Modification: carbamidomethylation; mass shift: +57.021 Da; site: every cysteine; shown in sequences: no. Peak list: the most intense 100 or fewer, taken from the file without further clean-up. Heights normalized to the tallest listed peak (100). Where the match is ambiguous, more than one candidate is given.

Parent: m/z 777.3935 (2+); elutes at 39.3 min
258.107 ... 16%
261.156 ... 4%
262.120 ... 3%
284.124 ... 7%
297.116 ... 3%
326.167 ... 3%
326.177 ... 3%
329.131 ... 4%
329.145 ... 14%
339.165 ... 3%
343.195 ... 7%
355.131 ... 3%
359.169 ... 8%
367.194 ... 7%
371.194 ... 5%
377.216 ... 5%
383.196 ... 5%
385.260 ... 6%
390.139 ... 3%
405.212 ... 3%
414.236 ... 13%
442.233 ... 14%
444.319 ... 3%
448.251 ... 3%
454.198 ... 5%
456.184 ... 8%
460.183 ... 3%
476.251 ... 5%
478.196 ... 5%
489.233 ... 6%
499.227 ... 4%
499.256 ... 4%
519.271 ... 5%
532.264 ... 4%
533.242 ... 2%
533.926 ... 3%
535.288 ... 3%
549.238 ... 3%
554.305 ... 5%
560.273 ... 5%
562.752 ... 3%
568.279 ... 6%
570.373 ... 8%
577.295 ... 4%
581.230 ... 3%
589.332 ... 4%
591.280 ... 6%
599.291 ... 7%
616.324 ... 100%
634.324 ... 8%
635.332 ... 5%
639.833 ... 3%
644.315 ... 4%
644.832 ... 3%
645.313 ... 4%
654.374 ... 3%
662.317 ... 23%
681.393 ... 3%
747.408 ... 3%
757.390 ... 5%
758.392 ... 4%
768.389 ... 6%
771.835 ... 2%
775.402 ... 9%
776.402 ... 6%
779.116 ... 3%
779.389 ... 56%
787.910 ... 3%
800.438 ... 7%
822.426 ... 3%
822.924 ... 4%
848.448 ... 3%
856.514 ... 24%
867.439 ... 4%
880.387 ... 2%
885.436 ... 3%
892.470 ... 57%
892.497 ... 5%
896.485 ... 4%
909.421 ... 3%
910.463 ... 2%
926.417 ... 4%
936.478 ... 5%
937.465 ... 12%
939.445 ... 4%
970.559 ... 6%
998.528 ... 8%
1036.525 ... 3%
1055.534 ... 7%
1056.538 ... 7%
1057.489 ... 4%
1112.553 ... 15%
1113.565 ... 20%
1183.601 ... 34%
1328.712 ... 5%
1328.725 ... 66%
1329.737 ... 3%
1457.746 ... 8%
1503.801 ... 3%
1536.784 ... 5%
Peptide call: GEALAGYLYPACIR
Confidence in the match: 99%
Mods: only the fixed ones; Molecular formula: C70H108N18O20S; Calculated mass: 1552.7708 Da; Precursor error: +1.1 ppm; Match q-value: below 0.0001; Protein: UrcA family protein (CCNA_00705, A0A0H3C5D5); Taxon: Caulobacter vibrioides; Order not fixed by the main ion series: G1-A3, A11-R14
Labelled peaks: 519.271 y4, 616.324 y5, 779.389 y6, 892.470 y7, 1055.534 y8, 1112.553 y9, 1183.601 y10, 258.107 b3, 371.194 b4, 442.233 b5, 499.256 b6, 662.317 b7, 775.402 b8, 599.291 y5-NH3, 644.315 b7-H2O, 757.390 b8-H2O, 343.195 a4, 414.236 a5, 634.324 a7, 747.408 a8, 768.389 p-H2O++, 329.131 internal PAC, 405.212 internal LAGY, 635.332 a7 isotope, 758.392 b8-H2O isotope, 776.402 b8 isotope, 1056.538 y8 isotope, 1113.565 y9 isotope

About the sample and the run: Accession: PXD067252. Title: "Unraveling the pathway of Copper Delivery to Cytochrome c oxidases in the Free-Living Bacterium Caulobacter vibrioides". Material from Caulobacter vibrioides NA1000 was analysed. Conditions of this sample: strain: NA1000; material: whole cells. Digestion enzyme: trypsin. Recorded on timsTOF Pro.